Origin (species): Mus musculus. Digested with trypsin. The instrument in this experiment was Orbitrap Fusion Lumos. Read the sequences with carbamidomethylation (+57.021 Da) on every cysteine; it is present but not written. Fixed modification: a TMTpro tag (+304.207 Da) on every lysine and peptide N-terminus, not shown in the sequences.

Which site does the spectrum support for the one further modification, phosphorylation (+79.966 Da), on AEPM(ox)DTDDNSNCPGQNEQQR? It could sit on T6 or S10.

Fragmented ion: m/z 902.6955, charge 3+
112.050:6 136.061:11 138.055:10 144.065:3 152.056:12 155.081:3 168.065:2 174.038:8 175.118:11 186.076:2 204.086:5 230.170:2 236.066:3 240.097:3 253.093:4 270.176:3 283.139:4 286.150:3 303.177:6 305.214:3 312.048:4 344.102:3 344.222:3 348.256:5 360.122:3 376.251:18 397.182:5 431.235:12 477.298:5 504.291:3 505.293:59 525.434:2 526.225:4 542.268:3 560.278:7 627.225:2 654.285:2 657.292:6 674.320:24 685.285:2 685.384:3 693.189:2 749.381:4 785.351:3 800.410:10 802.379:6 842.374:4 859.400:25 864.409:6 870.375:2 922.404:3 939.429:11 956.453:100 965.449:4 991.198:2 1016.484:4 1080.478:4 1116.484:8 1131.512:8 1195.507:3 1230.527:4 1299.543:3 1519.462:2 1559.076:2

Judged by b6 at 965.449, b7 at 1080.478 and b8 at 1195.507, the fit is to S10 and not to T6. So it is S10: AEPM(ox)DTDDNS(ph)NCPGQNEQQR.

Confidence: confident, 99%
Peak assignments: [(155.081, "int(PG)"), (175.118, "y1"), (283.139, "int(PGQ)"), (286.150, "y2-NH3"), (303.177, "y2"), (305.214, "intact tag"), (348.256, "a1"), (360.122, "int(PM(ox)D)"), (376.251, "b1"), (397.182, "int(PGQN)"), (431.235, "y3"), (477.298, "a2"), (505.293, "b2"), (526.225, "int(PGQNE)"), (542.268, "y4-H2O"), (560.278, "y4"), (654.285, "int(PGQNEQ)"), (657.292, "y5-NH3"), (674.320, "y5"), (685.384, "b4-CH4SO"), (749.381, "b4"), (785.351, "y6-NH3"), (800.410, "b5-CH4SO"), (802.379, "y6"), (842.374, "y7-NH3"), (859.400, "y7"), (864.409, "b5"), (939.429, "y8-NH3"), (956.453, "y8"), (965.449, "b6"), (1016.484, "b7-CH4SO"), (1080.478, "b7"), (1116.484, "y9"), (1131.512, "b8-CH4SO"), (1195.507, "b8"), (1230.527, "y10"), (1299.543, "y11-H3PO4")]